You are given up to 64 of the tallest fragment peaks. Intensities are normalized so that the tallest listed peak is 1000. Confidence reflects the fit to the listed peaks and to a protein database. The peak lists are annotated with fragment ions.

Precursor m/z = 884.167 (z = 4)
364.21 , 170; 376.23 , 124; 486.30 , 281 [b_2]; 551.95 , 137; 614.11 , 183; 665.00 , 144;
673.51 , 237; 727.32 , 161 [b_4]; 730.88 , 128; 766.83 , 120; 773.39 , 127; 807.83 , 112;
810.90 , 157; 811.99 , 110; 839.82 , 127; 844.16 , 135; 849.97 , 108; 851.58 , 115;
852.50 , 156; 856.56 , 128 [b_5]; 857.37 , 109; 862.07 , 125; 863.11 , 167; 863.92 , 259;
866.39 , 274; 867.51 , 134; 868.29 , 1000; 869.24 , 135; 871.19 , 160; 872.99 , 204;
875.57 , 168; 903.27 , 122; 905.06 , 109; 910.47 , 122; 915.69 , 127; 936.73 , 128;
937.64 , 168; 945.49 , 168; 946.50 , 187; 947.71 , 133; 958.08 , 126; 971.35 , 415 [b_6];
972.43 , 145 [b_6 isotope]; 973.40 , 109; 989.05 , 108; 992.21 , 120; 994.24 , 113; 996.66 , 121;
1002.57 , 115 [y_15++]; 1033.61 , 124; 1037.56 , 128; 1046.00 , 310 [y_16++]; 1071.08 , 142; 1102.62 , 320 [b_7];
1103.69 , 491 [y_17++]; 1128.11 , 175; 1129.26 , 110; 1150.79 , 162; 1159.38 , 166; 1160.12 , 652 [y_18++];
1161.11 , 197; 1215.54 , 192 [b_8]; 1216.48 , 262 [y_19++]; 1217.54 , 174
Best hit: [+229.1629]-QQQLEDMIIDSLQ[+0.9840]WDDHREETEELM[+15.9949]R, probability 70%; else [+229.1629]-QQQLEDMIIDSLQWDDHREETEELM[+15.9949]R selected as M+1, probability 15%
Protein match: Utrophin (UTRN, P46939) | Location: 2328-2353 | Neutral mass: 3532.639 Da

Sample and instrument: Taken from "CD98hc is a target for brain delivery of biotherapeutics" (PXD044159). The sample was obtained from Homo sapiens. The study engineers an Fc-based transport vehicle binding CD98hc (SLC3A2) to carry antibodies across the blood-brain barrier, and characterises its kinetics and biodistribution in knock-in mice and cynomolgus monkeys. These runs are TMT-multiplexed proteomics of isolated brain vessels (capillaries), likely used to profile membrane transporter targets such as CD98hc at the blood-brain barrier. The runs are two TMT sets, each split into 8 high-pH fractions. Enzymatic digestion was performed using trypsin. Fragmentation by CID; spectra measured on Orbitrap Fusion. MS2 resolution: low (0.5 m/z tolerance).